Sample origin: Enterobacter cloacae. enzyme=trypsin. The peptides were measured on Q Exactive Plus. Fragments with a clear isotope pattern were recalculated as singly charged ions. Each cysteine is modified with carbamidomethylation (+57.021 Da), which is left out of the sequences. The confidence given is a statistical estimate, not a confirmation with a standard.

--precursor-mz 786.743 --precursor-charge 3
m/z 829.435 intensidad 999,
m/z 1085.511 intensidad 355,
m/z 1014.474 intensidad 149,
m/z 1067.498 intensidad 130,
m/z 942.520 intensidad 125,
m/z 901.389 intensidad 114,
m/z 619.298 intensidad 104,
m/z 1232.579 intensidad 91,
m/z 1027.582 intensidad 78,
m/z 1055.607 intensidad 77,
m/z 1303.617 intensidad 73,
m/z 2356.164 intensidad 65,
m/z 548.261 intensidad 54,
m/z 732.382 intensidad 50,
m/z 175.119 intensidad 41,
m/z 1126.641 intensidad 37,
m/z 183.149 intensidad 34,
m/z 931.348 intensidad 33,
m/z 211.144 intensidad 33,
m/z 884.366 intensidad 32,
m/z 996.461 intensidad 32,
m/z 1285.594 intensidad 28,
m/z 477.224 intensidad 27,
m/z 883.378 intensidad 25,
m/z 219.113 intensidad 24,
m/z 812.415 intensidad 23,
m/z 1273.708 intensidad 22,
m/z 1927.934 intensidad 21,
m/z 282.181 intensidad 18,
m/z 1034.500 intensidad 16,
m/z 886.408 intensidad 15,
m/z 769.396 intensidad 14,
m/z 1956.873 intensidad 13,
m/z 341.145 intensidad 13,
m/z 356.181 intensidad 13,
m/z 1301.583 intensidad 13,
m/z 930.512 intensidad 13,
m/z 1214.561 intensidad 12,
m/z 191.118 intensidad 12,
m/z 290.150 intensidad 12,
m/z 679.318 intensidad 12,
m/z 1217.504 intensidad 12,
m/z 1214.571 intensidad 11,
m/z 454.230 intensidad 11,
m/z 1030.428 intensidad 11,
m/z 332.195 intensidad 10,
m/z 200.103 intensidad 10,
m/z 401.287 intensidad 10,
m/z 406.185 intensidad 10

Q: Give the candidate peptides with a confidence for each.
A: QATGLDEDALAFALLPLAAACAR (prob. 99%)

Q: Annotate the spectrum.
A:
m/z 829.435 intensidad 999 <y8>,
m/z 1085.511 intensidad 355 <b11>,
m/z 1014.474 intensidad 149 <b10>,
m/z 1067.498 intensidad 130 <b11-H2O>,
m/z 942.520 intensidad 125 <y9>,
m/z 901.389 intensidad 114 <b9>,
m/z 619.298 intensidad 104 <y6>,
m/z 1232.579 intensidad 91 <b12>,
m/z 1027.582 intensidad 78 <?>,
m/z 1055.607 intensidad 77 <y10>,
m/z 1303.617 intensidad 73 <b13>,
m/z 2356.164 intensidad 65 <?>,
m/z 548.261 intensidad 54 <y5>,
m/z 732.382 intensidad 50 <y7>,
m/z 175.119 intensidad 41 <y1>,
m/z 1126.641 intensidad 37 <y11>,
m/z 183.149 intensidad 34 <int LP-CO>,
m/z 931.348 intensidad 33 <?>,
m/z 211.144 intensidad 33 <int LP>,
m/z 884.366 intensidad 32 <b9-NH3>,
m/z 996.461 intensidad 32 <b10-H2O>,
m/z 1285.594 intensidad 28 <?>,
m/z 477.224 intensidad 27 <y4>,
m/z 883.378 intensidad 25 <b9-H2O>,
m/z 219.113 intensidad 24 <int AF>,
m/z 812.415 intensidad 23 <y8-NH3>,
m/z 1273.708 intensidad 22 <y12>,
m/z 1927.934 intensidad 21 <?>,
m/z 282.181 intensidad 18 <int PLA>,
m/z 1034.500 intensidad 16 <?>,
m/z 886.408 intensidad 15 <?>,
m/z 769.396 intensidad 14 <?>,
m/z 1956.873 intensidad 13 <?>,
m/z 341.145 intensidad 13 <b4-NH3>,
m/z 356.181 intensidad 13 <?>,
m/z 1301.583 intensidad 13 <?>,
m/z 930.512 intensidad 13 <?>,
m/z 1214.561 intensidad 12 <?>,
m/z 191.118 intensidad 12 <int AF-CO>,
m/z 290.150 intensidad 12 <int AFA>,
m/z 679.318 intensidad 12 <?>,
m/z 1217.504 intensidad 12 <?>,
m/z 1214.571 intensidad 11 <b12-H2O>,
m/z 454.230 intensidad 11 <b5-NH3>,
m/z 1030.428 intensidad 11 <?>,
m/z 332.195 intensidad 10 <int LAF>,
m/z 200.103 intensidad 10 <b2>,
m/z 401.287 intensidad 10 <?>,
m/z 406.185 intensidad 10 <y3>

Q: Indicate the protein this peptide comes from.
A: Cytidine deaminase (cdd, A0A330GHS0), residues 43 to 65.

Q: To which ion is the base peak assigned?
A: The peak at m/z 829.435 is assigned to y8, which represents the last 8 residues (PLAAACAR), charge 1+.